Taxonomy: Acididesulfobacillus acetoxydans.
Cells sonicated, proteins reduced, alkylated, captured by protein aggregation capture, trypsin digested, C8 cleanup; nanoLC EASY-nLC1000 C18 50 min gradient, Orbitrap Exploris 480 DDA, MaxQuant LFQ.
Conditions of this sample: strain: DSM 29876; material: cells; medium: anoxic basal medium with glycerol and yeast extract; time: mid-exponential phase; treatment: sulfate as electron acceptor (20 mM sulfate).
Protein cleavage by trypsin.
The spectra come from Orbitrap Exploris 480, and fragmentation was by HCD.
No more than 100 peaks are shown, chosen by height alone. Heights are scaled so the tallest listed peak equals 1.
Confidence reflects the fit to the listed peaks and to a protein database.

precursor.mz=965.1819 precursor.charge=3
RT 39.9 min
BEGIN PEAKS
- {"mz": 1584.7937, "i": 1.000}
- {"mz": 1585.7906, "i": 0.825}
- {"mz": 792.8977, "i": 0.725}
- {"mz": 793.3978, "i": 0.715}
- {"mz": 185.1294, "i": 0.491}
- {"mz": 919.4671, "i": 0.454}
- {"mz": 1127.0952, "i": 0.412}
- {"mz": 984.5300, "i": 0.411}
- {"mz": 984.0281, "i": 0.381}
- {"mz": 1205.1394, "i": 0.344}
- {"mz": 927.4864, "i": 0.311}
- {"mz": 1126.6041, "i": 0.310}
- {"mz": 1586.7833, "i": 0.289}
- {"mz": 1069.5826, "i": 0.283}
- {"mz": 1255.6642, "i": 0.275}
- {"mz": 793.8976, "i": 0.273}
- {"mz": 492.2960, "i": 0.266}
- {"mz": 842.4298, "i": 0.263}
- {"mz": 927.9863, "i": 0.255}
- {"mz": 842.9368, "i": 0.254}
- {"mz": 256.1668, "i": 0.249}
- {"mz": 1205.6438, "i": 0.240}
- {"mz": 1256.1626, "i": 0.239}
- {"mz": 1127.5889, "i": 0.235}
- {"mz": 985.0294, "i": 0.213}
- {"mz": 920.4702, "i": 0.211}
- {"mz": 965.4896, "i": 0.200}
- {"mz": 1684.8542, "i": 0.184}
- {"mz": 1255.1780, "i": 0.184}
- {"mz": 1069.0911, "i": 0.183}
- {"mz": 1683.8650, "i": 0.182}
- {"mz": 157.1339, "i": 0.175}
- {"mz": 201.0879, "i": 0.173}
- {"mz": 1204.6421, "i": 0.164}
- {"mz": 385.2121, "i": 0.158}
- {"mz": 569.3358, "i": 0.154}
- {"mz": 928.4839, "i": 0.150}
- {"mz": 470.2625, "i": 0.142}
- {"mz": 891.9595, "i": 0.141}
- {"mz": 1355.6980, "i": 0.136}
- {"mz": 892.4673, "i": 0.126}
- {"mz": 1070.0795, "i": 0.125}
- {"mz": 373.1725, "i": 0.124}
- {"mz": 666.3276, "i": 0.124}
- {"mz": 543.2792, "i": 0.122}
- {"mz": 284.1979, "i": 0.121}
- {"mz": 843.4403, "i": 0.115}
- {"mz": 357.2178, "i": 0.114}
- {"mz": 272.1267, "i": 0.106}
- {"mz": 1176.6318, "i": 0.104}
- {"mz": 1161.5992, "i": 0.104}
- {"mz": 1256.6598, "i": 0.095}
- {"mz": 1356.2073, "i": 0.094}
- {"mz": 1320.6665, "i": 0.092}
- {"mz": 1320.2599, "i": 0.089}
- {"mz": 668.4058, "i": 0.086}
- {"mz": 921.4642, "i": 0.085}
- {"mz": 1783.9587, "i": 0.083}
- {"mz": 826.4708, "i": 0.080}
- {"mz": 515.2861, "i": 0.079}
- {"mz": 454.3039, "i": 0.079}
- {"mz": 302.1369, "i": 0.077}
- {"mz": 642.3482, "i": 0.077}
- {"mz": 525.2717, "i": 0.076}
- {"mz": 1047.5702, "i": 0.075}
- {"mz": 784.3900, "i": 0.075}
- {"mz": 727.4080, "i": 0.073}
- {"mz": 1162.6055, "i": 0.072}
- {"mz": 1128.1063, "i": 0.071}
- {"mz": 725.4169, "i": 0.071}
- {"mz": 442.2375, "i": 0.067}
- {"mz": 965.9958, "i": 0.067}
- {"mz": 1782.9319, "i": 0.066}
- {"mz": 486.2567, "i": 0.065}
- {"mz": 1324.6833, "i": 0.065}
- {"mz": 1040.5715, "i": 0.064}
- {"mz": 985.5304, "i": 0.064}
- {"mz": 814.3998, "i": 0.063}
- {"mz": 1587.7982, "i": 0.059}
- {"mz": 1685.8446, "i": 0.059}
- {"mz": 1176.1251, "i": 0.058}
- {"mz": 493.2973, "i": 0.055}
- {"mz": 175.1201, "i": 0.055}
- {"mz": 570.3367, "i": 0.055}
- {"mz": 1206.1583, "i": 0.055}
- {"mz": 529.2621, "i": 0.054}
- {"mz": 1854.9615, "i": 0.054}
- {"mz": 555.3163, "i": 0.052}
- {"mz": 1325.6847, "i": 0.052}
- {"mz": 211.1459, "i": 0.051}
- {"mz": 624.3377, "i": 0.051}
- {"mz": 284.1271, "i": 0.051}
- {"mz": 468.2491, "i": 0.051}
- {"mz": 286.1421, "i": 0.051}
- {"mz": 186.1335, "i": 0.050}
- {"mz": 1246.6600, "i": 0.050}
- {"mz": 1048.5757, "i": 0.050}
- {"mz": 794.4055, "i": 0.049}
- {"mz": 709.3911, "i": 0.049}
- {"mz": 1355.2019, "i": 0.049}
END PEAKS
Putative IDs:
1. LAAETGVDGILAVVPYYNKPSQDGLFR (prob. 0.99)
Molecular formula: C132H205N33O40; Monoisotopic mass: 2892.5022 Da; Precursor mass error: +7.5 ppm; Intensity explained: 78%; Bond coverage: 19 of 26; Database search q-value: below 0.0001; Protein match: 4-hydroxy-tetrahydrodipicolinate synthase (dapA, A0A8S0X6H2); Protein's organism: Acididesulfobacillus acetoxydans; Precursor neutral mass: 2892.524 Da; Residues the ladder does not order: L1-A2, P15-Y16, P20-D23, G24-F26
Matched peaks:
y1 175.1201
y4 492.2960
y8 919.4671
y9 1047.5702
y10 1161.5992
y11 1324.6833
y13 1584.7937
y13^2 792.8977
y14 1683.8650
y14^2 842.4298
y15 1782.9319
y15^2 891.9595
y17^2 984.0281
y19^2 1069.0911
y20^2 1126.6041
y21^2 1176.1251
y22^2 1204.6421
y23^2 1255.1780
y25^2 1355.2019
b2 185.1294
b3 256.1668
b4 385.2121
b5 486.2567
b6 543.2792
b7 642.3482
b9 814.3998
b10 927.4864
b11 1040.5715
y9-H2O^2 515.2861
y13-NH3^2 784.3900
y23-NH3^2 1246.6600
b5-H2O 468.2491
b6-H2O 525.2717
b7-H2O 624.3377
a2 157.1339
a4 357.2178
int. AE 201.0879
int. AAE 272.1267
int. AET-H2O 284.1271
int. GIL 284.1979
int. DGI 286.1421
int. AET 302.1369
int. AAET 373.1725
int. PYYNK 666.3276
b2+i 186.1335
y4+i 493.2973
y13^2+i 793.3978
y13^2+2i 793.8976
y13^2+3i 794.4055
y14^2+i 842.9368
y14^2+2i 843.4403
y15^2+i 892.4673
y8+i 920.4702
b10+i 928.4839
y17^2+i 984.5300
y17^2+2i 985.0294
y17^2+3i 985.5304
y9+i 1048.5757
y10+i 1162.6055
y21^2+i 1176.6318
y22^2+i 1205.1394
y22^2+2i 1205.6438
y11+i 1325.6847
y25^2+i 1355.6980
y25^2+2i 1356.2073
y13+i 1585.7906
y13+2i 1586.7833
y13+3i 1587.7982
y14+i 1684.8542
y14+2i 1685.8446